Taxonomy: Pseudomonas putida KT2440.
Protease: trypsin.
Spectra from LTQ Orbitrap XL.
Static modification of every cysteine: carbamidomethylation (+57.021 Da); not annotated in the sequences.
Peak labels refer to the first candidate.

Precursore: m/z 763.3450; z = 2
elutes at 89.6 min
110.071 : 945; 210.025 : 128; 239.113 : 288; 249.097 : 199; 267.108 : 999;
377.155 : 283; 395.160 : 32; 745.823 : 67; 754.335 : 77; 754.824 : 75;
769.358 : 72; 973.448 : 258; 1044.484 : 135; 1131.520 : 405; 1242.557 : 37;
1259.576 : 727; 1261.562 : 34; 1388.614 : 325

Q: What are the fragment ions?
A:
110.07	Imm-H
239.11	a2
249.10	b2-H2O
267.11	b2
377.16	b3-H2O
395.16	b3
754.34	p-H2O++
754.82	p-NH3++
769.36	y7
973.45	y9
1044.48	y10
1131.52	y11
1242.56	y12-NH3
1259.58	y12
1388.61	y13

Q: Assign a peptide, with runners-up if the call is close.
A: HEQSAGFMAATYGR (0.90)

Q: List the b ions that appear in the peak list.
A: b2 and b3.

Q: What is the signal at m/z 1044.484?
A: m/z 1044.484, ion y10, the last 10 residues (AGFMAATYGR), charge 1+.

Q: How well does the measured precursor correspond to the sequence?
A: The error is -1.6 ppm relative to the theoretical m/z of 763.3463.

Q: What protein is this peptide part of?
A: Acetolactate synthase (PP_1157, Q877U6), residues 47 to 60.